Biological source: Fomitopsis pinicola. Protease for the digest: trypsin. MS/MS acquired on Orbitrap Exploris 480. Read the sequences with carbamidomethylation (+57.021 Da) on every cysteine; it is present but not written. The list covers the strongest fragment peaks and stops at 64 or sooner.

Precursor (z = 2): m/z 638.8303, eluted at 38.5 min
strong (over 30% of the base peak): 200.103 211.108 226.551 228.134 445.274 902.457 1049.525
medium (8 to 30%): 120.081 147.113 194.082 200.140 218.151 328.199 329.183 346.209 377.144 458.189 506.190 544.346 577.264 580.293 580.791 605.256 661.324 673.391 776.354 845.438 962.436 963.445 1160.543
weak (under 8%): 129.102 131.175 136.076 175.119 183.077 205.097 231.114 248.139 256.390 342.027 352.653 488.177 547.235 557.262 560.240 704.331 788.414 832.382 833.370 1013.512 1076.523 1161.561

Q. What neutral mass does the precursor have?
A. The value is 1275.646 Da, the product of (m/z − 1.00728) and 2.

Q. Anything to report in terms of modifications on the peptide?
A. No, none to report.

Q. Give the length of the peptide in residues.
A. It has 12 residues.

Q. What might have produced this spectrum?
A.
- VQFGGDEVVQAK, near certain

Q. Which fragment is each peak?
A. 147.113 [y1 +K]; 218.151 [y2 +A]; 346.209 [y3 +Q]; 445.274 [y4 +V]; 544.346 [y5 +V]; 673.391 [y6 +E]; 788.414 [y7 +D]; 845.438 [y8 +G]; 902.457 [y9 +G]; 1049.525 [y10 +F]; 228.134 [b2 +VQ]; 832.382 [b8]; 129.102 [y1-H2O]; 328.199 [y3-H2O]; 329.183 [y3-NH3]; 580.293 [y11-H2O^2]; 211.108 [b2-NH3]; 200.140 [a2]; 200.103 [int QA]; 205.097 [int FG]; 377.144 [int FGGD]; 120.081 [Imm-F]; 580.791 [y11-H2O^2 M+1]